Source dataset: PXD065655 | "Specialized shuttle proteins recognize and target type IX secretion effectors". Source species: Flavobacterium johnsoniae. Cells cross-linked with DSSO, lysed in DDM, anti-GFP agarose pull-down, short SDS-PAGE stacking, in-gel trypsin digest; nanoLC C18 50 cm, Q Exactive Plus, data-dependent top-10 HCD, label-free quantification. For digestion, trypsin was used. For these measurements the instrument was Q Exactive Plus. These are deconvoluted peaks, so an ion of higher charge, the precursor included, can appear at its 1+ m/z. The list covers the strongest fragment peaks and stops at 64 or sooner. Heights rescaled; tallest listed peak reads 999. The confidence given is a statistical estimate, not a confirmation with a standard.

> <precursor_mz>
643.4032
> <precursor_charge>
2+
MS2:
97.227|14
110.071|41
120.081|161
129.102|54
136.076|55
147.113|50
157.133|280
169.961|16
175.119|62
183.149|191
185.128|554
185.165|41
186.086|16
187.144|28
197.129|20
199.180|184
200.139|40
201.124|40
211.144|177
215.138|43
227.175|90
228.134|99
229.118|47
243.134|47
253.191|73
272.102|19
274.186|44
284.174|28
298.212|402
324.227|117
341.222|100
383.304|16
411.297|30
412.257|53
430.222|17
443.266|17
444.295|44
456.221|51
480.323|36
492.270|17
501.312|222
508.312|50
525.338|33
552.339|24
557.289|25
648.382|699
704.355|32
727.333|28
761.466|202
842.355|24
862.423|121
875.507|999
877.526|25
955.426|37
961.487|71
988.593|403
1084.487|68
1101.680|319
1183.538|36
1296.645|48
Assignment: AILINIFGGIVR
Confidence in the match: near certain, 99%
Chemical formula: C61H104N16O14 | Theoretical neutral mass: 1284.7918 Da | Precursor mass error: +0.0 ppm | Bond coverage: 9 of 11 | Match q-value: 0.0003 | Residues the ladder does not order: A1-I2, G9-I10
Fragment assignments: 875.507 = y(8) | 648.382 = y(6) | 185.128 = b(2) | 988.593 = y(9) | 298.212 = b(3) | 1101.680 = y(10) | 157.133 = a(2) | 501.312 = y(5) | 761.466 = y(7) | 199.180 = int IL-28 | 120.081 = immonium F | 228.134 = int IN | 227.175 = int IL | 175.119 = y(1) | 508.312 = b(5)-17 | 274.186 = y(2) | 444.295 = y(4) | 200.139 = int IN-28 | 525.338 = b(5) | 411.297 = b(4) | 383.304 = a(4)